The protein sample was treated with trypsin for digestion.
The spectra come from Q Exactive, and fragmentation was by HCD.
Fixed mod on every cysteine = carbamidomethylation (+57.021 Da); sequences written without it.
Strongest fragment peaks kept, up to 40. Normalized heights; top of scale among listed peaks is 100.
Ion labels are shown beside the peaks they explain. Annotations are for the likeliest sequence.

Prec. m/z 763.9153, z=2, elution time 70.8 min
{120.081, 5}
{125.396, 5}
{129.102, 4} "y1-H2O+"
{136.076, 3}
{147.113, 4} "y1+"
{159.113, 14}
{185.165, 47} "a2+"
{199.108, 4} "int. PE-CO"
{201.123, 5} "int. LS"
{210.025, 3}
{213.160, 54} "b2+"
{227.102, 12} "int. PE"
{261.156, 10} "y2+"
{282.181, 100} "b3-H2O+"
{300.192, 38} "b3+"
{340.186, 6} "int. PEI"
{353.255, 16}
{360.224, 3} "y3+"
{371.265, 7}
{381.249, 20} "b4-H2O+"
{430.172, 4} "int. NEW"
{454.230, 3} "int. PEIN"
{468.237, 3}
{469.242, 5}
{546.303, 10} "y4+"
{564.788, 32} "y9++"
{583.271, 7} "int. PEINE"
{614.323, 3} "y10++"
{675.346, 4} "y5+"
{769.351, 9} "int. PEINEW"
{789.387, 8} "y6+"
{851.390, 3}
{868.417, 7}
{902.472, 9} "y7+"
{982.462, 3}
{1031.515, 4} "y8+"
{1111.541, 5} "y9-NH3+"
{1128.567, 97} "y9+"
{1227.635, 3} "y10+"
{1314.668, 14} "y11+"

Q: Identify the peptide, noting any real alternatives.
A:
1. VLSVPEINEWVNK - 99%

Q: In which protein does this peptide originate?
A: Glutathione S-transferase (PLOB_00001231, A0ABN8Q1B5), residues 194 to 206.

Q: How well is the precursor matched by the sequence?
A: The calculated m/z comes out at 763.9143, for an error of +1.3 ppm.

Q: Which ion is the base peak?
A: The signal at m/z 282.181 is annotated b3-H2O+: the first 3 residues (VLS), charge 1+ after loss of water.